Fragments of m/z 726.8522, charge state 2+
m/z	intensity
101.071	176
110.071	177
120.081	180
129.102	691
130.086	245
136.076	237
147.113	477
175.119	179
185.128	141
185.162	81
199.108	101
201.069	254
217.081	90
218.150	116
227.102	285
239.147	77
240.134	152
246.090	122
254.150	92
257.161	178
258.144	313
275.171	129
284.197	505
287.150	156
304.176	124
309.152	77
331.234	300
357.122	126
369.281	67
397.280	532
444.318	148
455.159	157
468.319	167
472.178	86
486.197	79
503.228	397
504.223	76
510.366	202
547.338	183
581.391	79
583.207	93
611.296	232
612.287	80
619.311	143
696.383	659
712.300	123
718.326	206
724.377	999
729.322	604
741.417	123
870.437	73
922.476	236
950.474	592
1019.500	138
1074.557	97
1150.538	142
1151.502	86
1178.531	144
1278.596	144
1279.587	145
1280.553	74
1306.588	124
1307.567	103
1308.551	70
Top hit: FRGYSIPEC[Nethylmaleimide]QK
Confidence in the match: very high, 99%
Chemical formula: C65H97N17O19S
Theoretical neutral mass: 1451.6867 Da
Precursor mass error: +2.1 ppm
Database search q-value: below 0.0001
Observed mass: 1451.690 Da
Order not fixed by the main ion series: F1-R2, G3-S5, P7-E8
Peak annotations: 724.38 = b6, 129.10 = y1-H2O, 696.38 = a6, 729.32 = y5, 950.47 = b8, 147.11 = y1, 503.23 = y3, 258.14 = y2-NH3, 227.10 = PE internal, 130.09 = y1-NH3, 136.08 = imm(Y), 922.48 = a8, 611.30 = b5, 120.08 = imm(F), 257.16 = y2-H2O, 101.07 = imm(Q), 455.16 = PEC[Nethylmaleimide] internal, 287.15 = b2-NH3, 1278.60 = a10, 1178.53 = b9, 1150.54 = a9, 275.17 = y2, 357.12 = C[Nethylmaleimide]Q internal, 304.18 = b2, 1306.59 = b10, 712.30 = y5-NH3, 199.11 = PE-CO internal, 486.20 = y3-NH3

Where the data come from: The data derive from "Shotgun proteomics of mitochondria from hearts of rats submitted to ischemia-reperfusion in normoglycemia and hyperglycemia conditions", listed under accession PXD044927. Sampled organism(s): Rattus norvegicus. The sample: material: cardiac mitochondria; treatment: ex vivo ischemia-reperfusion; medium: hyperglycemic Krebs-Henseleit buffer. The digesting enzyme was trypsin. Spectra were acquired on Q Exactive HF.